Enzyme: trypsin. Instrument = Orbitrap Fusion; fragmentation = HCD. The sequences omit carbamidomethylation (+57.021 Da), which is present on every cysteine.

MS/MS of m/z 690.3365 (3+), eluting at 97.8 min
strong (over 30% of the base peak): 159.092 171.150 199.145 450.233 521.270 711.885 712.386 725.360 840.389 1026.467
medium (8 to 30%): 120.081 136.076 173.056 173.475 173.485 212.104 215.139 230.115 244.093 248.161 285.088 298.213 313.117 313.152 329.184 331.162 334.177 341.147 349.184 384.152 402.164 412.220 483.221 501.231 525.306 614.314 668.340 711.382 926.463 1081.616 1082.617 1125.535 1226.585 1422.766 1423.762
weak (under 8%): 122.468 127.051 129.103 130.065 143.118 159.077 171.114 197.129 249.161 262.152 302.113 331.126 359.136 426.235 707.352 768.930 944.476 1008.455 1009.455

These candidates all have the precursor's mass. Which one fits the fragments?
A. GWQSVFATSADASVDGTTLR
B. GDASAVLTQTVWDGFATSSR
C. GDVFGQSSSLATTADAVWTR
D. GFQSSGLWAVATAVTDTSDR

Chosen: B (GDASAVLTQTVWDGFATSSR).

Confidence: 99%
Ions assigned: 262.15 y2, 349.18 y3, 450.23 y4, 521.27 y5, 668.34 y6, 725.36 y7, 840.39 y8, 1026.47 y9, 1125.54 y10, 1226.59 y11, 173.06 b2, 244.09 b3, 331.13 b4, 402.16 b5, 501.23 b6, 614.31 b7, 944.48 b10, 707.35 y7-H2O, 1008.46 y9-H2O, 313.12 b4-H2O, 384.15 b5-H2O, 483.22 b6-H2O, 926.46 b10-H2O, 143.12 internal AV-CO, 159.08 internal AS, 171.11 internal AV, 197.13 internal LT-H2O, 212.10 internal TQ-H2O, 215.14 internal LT, 230.12 internal TQ, 302.11 internal WD, 313.15 internal TQT-H2O, 329.18 internal QTV, 331.16 internal TQT, 359.14 internal WDG, 120.08 imm F, 159.09 imm W, 1009.46 y9-H2O isotope